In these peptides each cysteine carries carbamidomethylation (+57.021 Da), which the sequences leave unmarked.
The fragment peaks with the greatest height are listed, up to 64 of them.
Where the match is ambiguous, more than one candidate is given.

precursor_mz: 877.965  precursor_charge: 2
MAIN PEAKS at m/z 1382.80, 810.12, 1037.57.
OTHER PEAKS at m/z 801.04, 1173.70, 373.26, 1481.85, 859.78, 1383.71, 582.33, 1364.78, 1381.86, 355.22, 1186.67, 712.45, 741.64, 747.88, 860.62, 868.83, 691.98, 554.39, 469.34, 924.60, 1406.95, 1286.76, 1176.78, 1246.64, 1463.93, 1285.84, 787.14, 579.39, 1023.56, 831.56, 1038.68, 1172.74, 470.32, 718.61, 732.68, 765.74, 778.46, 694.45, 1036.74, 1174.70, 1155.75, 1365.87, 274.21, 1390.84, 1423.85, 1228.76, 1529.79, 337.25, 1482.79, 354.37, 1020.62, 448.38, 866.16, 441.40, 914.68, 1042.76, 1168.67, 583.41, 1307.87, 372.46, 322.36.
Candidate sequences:
1. K(+8.01)HVPVYVTEDMVGHK(+8.01) (confident, 99%)
Molecular formula: C66[13C]12H123N17[15N]4O22S
Bonds covered: 11 of 14
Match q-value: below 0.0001
Taxon: Staphylococcus aureus
Neutral mass: 1753.915 Da
Order not shown by the fragments: T8-E9, G13-K15
What each peak is: 1382.80 = y12 | 810.12 = y14^2+ | 801.04 = b14^2+ or y14-H2O^2+ | 373.26 = b3 | 1481.85 = y13 | 1383.71 = y12 13C | 1364.78 = y12-H2O | 355.22 = b3-H2O | 1186.67 = y10 | 741.64 = y13^2+ | 691.98 = y12^2+ | 924.60 = y8 | 1406.95 = b12 | 1176.78 = b10 | 1285.84 = y11 | 579.39 = y5 | 1023.56 = y9 | 831.56 = b7 | 694.45 = y6 | 1365.87 = y12-H2O 13C | 1482.79 = y13 13C | 448.38 = y4 | 1168.67 = y10-H2O

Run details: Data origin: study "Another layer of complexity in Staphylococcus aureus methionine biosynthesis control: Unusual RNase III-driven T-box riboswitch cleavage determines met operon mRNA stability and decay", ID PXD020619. Biological source: Staphylococcus aureus subsp. aureus str. Newman. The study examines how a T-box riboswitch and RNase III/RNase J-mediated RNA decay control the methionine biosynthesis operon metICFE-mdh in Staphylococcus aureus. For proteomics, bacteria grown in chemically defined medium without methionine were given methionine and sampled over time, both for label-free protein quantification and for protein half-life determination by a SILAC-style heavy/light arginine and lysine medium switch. The proteins had been digested by trypsin. Fragments were measured at unit resolution, so match them within 0.5 m/z.